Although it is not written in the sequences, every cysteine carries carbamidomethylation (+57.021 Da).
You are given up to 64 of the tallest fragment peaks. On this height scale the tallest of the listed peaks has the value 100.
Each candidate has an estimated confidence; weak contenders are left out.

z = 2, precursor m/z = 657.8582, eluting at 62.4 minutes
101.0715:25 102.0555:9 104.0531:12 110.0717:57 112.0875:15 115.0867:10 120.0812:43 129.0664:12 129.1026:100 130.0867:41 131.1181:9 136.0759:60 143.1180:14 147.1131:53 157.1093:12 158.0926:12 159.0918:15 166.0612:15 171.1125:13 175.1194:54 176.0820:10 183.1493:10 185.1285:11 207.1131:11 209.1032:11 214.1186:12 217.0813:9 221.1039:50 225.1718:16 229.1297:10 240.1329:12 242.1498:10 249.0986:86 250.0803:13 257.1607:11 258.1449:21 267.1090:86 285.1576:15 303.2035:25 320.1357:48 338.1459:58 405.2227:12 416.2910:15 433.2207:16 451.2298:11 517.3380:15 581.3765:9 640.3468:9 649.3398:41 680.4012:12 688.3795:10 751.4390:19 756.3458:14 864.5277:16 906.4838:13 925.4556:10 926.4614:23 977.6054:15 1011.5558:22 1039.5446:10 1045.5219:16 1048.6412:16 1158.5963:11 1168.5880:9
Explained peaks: y1 +R at 175.1194, y9 at 1045.5219, y10 +I at 1158.5963, b6 at 688.3795, b8 +FA at 906.4838, y1-H2O at 157.1093, y1-NH3 at 158.0926, y2-NH3 at 229.1297, p-NH3++ at 649.3398, immonium E at 102.0555, immonium R-NH3 at 112.0875, immonium F at 120.0812, immonium Y at 136.0759
Proposed peptide: RIAEFAFAYAR
Certainty: 99%
Could also be: none
Mods: none | Elemental formula: C62H91N17O15 | Calculated mass: 1313.6881 Da | Error: +10.5 ppm | Cleavages seen: 5 of 10 | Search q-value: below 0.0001 | Observed mass: 1313.702 Da | Residues the ladder does not order: A3-A6, F7-A8, Y9-A10
Probably co-isolated: EHALLAYTLGVK, 2+, precursor 657.87. Ions: y1 at 147.1131, b2 at 267.1090, y3 at 303.2035, b3 at 338.1459, y4 at 416.2910, b4 at 451.2298, y5 at 517.3380, y6 at 680.4012, y7 at 751.4390, y9 at 977.6054, y10 at 1048.6412

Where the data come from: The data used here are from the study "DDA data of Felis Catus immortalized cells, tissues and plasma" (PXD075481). The sample was taken from Felis catus. Peptides were produced with trypsin as the protease. Spectra from Q Exactive HF, fragmentation method HCD.